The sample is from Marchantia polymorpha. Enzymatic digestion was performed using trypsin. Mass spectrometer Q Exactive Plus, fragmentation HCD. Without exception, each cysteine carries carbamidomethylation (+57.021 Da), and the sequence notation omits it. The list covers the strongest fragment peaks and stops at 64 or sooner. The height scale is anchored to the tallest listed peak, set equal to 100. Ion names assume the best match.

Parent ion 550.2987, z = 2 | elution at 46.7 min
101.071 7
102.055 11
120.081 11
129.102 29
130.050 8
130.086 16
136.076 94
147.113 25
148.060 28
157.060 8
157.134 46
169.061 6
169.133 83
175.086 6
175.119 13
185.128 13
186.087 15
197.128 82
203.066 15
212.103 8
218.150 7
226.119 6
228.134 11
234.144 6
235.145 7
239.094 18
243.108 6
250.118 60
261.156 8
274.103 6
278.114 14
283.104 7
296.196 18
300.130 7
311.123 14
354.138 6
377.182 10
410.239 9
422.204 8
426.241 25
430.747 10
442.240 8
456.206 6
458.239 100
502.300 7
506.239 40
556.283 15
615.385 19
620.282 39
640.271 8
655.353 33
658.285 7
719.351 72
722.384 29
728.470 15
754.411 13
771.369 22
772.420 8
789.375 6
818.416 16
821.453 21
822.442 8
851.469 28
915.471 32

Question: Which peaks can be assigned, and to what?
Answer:
- a(2), 157.134
- y(1), 175.119
- b(2), 185.128
- int PVV, 296.196
- int PVVN, 410.239
- y(8)-CH4SO++, 426.241
- y(4)-CH4SO, 442.240
- y(8)++, 458.239
- y(4), 506.239
- y(5)-CH4SO, 556.283
- y(5), 620.282
- y(6)-CH4SO, 655.353
- y(6), 719.351
- y(7), 818.416
- y(8)-CH4SO, 851.469
- y(8), 915.471

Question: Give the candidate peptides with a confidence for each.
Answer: AIPVVNPSM(+15.99)R [99%]

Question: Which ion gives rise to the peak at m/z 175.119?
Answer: mz=175.119; ion=y(1); description=the last residue (R), charge 1+